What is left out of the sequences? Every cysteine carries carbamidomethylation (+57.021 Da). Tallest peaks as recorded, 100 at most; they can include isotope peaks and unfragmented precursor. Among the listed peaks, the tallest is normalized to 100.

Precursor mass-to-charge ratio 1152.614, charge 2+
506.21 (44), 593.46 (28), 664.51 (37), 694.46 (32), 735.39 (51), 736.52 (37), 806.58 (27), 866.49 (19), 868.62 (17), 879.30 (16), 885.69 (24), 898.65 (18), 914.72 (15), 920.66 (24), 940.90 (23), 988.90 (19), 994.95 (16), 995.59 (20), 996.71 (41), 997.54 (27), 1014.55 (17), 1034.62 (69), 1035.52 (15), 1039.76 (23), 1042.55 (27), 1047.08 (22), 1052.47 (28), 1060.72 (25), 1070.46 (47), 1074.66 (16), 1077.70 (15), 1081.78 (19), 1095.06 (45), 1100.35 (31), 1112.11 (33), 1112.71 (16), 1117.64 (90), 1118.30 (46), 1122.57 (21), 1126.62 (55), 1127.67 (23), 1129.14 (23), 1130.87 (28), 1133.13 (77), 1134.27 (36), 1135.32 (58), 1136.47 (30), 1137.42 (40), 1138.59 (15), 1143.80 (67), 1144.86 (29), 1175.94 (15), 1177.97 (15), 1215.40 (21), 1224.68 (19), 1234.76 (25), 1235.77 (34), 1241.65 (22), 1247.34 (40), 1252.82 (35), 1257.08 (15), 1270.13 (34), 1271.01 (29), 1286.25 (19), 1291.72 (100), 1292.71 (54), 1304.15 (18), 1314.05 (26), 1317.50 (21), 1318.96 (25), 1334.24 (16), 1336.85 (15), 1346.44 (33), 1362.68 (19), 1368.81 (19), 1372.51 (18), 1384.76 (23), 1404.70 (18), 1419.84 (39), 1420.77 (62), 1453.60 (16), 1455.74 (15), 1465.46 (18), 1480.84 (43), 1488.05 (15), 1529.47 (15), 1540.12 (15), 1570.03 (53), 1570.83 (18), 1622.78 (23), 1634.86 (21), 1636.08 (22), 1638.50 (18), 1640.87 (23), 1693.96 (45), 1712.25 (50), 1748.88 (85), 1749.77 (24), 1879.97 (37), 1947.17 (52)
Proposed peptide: LVVIMGGSQGAGSINNAAASFIAR
Reliability: almost certain
Modified residues: none; Elemental formula: C99H166N30O31S; Cleavages seen: 14 of 23; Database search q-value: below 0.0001; Protein: UDP-N-acetylglucosamine--N-acetylmuramyl-(pentapeptide) pyrophosphoryl-undecaprenol N-acetylglucosamine transferase (murG, A0AAC9W4V4); Location: 188-211; Protein's organism: Eubacterium limosum; Order taken from the database: L1-I4, S8-Q9, S13-I14, F21-R24
Ions assigned: 1291.72 is y13; 1748.88 is y19; 1034.62 is y10; 1143.80 is p-H2O++; 1292.71 is y13 iso1; 1570.03 is b17; 735.39 is y7; 1070.46 is b12; 1693.96 is b19-H2O; 506.21 is y4; 1480.84 is b16-H2O; 1419.84 is y15; 664.51 is y6; 1879.97 is y20; 1252.82 is b14-H2O; 593.46 is y5; 1052.47 is b12-H2O; 806.58 is y8; 1234.76 is y12; 1749.77 is y19 iso1; 920.66 is y9; 885.69 is b9; 1640.87 is b18; 1622.78 is b18-H2O; 1384.76 is b15; 1634.86 is y17; 995.59 is b11-H2O; 1362.68 is y14; 1570.83 is b17 iso1; 868.62 is b9-NH3; 1035.52 is y10 iso1

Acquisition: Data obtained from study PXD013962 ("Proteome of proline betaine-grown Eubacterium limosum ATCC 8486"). Source species: Eubacterium limosum. Experimental condition: strain: ATCC 8486; material: cells; medium: defined medium with 50 mM proline betaine; treatment: growth substrate proline betaine. The digesting enzyme was trypsin. Instrument = Orbitrap Fusion. The fragment scans are low resolution (about ±0.5 m/z).